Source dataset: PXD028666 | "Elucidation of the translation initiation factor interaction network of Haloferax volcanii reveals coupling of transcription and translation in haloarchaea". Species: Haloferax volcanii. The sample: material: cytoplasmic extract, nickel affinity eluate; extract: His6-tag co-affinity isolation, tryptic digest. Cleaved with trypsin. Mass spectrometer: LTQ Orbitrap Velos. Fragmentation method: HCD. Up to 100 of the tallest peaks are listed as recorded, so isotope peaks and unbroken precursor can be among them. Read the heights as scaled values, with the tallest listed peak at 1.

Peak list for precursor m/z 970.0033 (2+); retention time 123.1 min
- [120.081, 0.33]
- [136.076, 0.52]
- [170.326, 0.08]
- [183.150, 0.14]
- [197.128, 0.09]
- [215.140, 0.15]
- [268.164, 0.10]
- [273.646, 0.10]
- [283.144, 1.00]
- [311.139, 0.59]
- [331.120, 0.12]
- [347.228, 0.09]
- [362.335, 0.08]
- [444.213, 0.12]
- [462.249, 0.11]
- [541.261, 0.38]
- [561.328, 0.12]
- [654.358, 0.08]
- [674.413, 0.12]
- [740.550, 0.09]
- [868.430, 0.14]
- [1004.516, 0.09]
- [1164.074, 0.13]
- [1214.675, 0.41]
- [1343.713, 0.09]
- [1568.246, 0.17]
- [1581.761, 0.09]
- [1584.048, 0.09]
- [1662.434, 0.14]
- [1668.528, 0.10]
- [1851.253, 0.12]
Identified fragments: y3 (347.228); y4 (462.249); y5 (561.328); y6 (674.413); y9 (1004.516); y11 (1214.675); y12 (1343.713); b2 (311.139); a2 (283.144); int(IT-18) (197.128); int(IT) (215.140); int(LSQD) (444.213); int(PLSQD) (541.261); Imm-F (120.081); Imm-Y (136.076)
Best match: FYITAEPLSQDIVDSIK
Certainty: high
Elemental formula: C89H139N19O29
Calculated mass: 1937.9986 Da
Precursor mass error: -3.4 ppm
Intensity explained: 70%
Bonds covered: 8 of 16
Protein match: Elongation factor 2 (fusA, A0A558GC71)
Protein positions: 487-503
Neutral mass: 1937.992 Da
Order taken from the database: F1-Y2, I3-A5, P7-L8, S9-D11, S15-K17